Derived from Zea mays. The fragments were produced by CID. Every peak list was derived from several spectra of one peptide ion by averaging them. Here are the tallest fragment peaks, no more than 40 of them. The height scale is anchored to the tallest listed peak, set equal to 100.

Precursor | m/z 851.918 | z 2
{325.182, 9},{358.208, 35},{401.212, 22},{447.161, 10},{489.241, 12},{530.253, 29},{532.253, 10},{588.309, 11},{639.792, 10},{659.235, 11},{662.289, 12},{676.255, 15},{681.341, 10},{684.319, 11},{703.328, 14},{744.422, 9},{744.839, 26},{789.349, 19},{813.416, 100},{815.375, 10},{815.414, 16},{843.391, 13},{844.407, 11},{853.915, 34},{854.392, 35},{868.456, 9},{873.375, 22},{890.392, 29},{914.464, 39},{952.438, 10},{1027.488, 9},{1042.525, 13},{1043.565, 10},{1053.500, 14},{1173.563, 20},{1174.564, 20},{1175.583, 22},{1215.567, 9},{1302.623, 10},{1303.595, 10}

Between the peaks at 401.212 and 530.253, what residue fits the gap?
The gap equals 129.041 and corresponds to glutamate (E), which has a residue mass of 129.043.

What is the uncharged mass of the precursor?
It is 1701.821 Da, since (m/z − 1.00728) × 2 gives that value.

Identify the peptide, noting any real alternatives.
TLWEMQTPQVMKPN
Match confidence: near certain

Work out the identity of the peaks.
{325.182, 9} [int(PQV)],{358.208, 35} [y3],{401.212, 22} [b3],{447.161, 10} [int(WEM)],{489.241, 12} [y4],{530.253, 29} [b4],{532.253, 10} [unknown],{588.309, 11} [y5],{639.792, 10} [unknown],{659.235, 11} [unknown],{662.289, 12} [unknown],{676.255, 15} [unknown],{681.341, 10} [unknown],{684.319, 11} [unknown],{703.328, 14} [unknown],{744.422, 9} [unknown],{744.839, 26} [y12++],{789.349, 19} [b6],{813.416, 100} [y7],{815.375, 10} [unknown],{815.414, 16} [unknown],{843.391, 13} [parent-NH3++],{844.407, 11} [unknown],{853.915, 34} [unknown],{854.392, 35} [unknown],{868.456, 9} [unknown],{873.375, 22} [b7-NH3],{890.392, 29} [b7],{914.464, 39} [y8],{952.438, 10} [unknown],{1027.488, 9} [unknown],{1042.525, 13} [y9],{1043.565, 10} [unknown],{1053.500, 14} [unknown],{1173.563, 20} [y10],{1174.564, 20} [y10 isotope],{1175.583, 22} [y10 2nd isotope],{1215.567, 9} [unknown],{1302.623, 10} [unknown],{1303.595, 10} [unknown]